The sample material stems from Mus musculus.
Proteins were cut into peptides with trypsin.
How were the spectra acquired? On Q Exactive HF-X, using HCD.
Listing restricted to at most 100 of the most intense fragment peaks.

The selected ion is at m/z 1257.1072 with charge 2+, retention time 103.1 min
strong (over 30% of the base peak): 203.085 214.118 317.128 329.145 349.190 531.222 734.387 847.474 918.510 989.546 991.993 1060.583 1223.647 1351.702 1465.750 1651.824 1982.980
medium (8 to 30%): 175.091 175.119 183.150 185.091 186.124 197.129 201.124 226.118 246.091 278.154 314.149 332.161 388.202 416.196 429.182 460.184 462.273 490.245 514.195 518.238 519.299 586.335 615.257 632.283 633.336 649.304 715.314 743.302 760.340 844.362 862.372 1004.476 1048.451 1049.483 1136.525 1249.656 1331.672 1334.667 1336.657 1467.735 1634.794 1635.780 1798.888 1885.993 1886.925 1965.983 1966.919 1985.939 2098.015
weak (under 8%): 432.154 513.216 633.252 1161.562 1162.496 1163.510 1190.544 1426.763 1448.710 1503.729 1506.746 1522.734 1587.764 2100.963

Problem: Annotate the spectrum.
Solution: 278.154 = y2, 349.190 = y3, 462.273 = y4, 519.299 = y5, 633.336 = y6, 734.387 = y7, 847.474 = y8, 918.510 = y9, 989.546 = y10, 1060.583 = y11, 1223.647 = y12, 1351.702 = y13, 1465.750 = y14, 1651.824 = y15, 1798.888 = y16, 1982.980 = y18, 991.993 = y18(2+), 2098.015 = y19, 203.085 = b2, 317.128 = b3, 416.196 = b4, 531.222 = b5, 715.314 = b7, 862.372 = b8, 1048.451 = b9, 1162.496 = b10, 332.161 = y3-17, 1334.667 = y13-17, 1448.710 = y14-17, 1634.794 = y15-17, 513.216 = b5-18, 514.195 = b5-17, 844.362 = b8-18, 175.091 = a2, 388.202 = a4, 185.091 = internal PS, 186.124 = internal NV-28, 214.118 = internal NV, 246.091 = internal MN, 329.145 = internal NVD, 460.184 = internal MNVD, 518.238 = internal PSFW, 632.283 = internal PSFWN, 760.340 = internal PSFWNQ

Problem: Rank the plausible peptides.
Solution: AMNVDPSFWNQYAAAITNGLAMK
Probability correct: 99%

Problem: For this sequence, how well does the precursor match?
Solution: The m/z calculates to 1257.1012, so the error is +4.8 ppm.

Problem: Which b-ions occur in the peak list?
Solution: b2, b3, b4, b5, b7, b8, b9 and b10.

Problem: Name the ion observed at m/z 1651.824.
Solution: The ion y15 accounts for m/z 1651.824: the last 15 residues (WNQYAAAITNGLAMK), charge 1+.